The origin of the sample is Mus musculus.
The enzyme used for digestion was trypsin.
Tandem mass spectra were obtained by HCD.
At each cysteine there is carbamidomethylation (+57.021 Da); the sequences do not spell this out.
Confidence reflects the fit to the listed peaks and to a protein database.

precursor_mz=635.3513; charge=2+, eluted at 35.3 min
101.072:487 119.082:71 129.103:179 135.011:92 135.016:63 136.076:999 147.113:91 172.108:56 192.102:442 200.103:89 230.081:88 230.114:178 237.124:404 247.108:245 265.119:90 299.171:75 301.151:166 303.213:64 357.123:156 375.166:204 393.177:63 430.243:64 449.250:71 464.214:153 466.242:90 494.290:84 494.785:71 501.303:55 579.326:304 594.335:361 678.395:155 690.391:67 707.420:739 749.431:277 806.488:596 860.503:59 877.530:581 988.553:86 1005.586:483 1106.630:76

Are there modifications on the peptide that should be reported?
No.

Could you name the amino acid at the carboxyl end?
That is lysine (K).

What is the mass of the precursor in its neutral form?
The neutral mass is 1268.688 Da, from (m/z − 1.00728) × 2.

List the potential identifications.
1. YTQAVIQYRK [0.99]

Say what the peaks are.
immonium Q: 101.07
y1-H2O: 129.10
immonium Y: 136.08
y1: 147.11
int QA-CO: 172.11
int QA: 200.10
int TQ: 230.11
a2: 237.12
b2-H2O: 247.11
b2: 265.12
int QAV: 299.17
int TQA: 301.15
y2: 303.21
b3-H2O: 375.17
b3: 393.18
y3-NH3: 449.25
b4: 464.21
y8-NH3^2+: 494.79
y4: 594.34
y5-NH3: 690.39
y5: 707.42
y6: 806.49
y7-NH3: 860.50
y7: 877.53
y8-NH3: 988.55
y8: 1005.59
y9: 1106.63

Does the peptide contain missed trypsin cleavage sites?
Cleavage did not occur after R9; the total is 1.